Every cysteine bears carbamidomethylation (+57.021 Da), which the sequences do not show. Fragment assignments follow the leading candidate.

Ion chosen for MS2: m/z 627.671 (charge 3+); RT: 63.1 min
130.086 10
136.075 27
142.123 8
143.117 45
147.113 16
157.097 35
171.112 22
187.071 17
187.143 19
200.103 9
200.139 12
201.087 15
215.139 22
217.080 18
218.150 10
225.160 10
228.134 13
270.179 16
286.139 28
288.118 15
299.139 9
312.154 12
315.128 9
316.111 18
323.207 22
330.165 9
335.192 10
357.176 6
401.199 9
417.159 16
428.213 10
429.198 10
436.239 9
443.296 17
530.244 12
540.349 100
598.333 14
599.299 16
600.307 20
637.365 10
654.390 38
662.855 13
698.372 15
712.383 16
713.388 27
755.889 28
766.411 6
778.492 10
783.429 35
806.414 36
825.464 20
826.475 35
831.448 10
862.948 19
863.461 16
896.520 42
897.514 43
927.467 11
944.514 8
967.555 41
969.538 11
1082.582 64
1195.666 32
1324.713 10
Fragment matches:
* 540.349 = y5
* 1082.582 = y10
* 896.520 = y8
* 967.555 = y9
* 654.390 = y6
* 806.414 = y15++
* 783.429 = y7
* 157.097 = b2
* 1195.666 = y11
* 755.889 = y14++
* 323.207 = int. PPK
* 215.139 = int. LT
* 187.143 = int. LT-CO
* 862.948 = y16++
* 316.111 = int. DAE
* 217.080 = int. TD
* 443.296 = y4
* 187.071 = int. DA
* 147.113 = y1
* 270.179 = b3
* 417.159 = int. TDAE
* 201.087 = int. AE
* 288.118 = int. TDA
* 698.372 = y13++
* 598.333 = y11++
* 662.855 = y12++
* 200.139 = y2-H2O
* 312.154 = int. LTD-H2O
* 429.198 = int. DAEL
* 130.086 = y1-NH3
* 1324.713 = y12
* 218.150 = y2
* 637.365 = y6-NH3
* 330.165 = int. LTD
* 401.199 = int. LTDA
* 766.411 = y7-NH3
What it could be:
#1 GVLTDAELDALENPPKAK | high
Monoisotopic mass: 1879.9891 Da
Cleavages seen: 15 of 17
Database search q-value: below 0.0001
Residues the ladder does not order: G1-V2, P15-K16
Further peaks fit a co-eluting peptide: GLDAALIYTSTK (2+), giving b2 171.112, b3 286.139, y3 335.192, b4 357.176, b5 428.213, y4 436.239, y5 599.299, y6 712.383, y7 825.464

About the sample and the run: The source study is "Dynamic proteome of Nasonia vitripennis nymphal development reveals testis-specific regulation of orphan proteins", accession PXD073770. Organism: Nasonia vitripennis. Digest: trypsin. The data come from Q Exactive HF.